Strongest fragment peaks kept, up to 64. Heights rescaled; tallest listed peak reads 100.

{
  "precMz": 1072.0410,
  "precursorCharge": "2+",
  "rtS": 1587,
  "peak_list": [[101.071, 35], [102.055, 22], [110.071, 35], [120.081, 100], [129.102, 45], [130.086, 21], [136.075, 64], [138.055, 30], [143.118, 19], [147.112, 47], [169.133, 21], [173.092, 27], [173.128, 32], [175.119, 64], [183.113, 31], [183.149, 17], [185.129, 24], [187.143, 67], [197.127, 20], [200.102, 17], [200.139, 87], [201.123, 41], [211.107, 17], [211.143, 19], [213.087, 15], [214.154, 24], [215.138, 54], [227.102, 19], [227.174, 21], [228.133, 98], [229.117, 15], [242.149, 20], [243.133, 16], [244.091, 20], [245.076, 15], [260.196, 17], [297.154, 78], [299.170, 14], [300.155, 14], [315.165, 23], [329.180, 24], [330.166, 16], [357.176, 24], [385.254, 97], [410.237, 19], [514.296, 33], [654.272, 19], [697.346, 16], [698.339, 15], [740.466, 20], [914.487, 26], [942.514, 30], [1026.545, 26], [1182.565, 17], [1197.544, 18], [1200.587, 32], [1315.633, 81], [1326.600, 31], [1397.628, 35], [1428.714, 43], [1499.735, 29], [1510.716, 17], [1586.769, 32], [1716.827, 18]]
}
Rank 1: NLSLESAIDEESDLLEPLR - almost certain
Elemental formula: C91H151N23O36 | Monoisotopic mass: 2142.0692 Da | Precursor mass error: -0.8 ppm | Intensity explained: 37% | Bonds covered: 9 of 18 | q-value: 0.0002
Ions assigned:
102.06: E immonium
175.12: y1
200.14: a2
211.11: b2-NH3
228.13: b2
297.15: b3-H2O
300.16: internal AID
315.17: b3
330.17: internal SLE
385.25: y3
410.24: b4-H2O
514.30: y4
697.35: b7-H2O
698.34: b7-NH3
740.47: y6
942.51: y8
1315.63: y11
1428.71: y12

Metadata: Protein digestion was performed with trypsin. Measured on Q Exactive HF (HCD).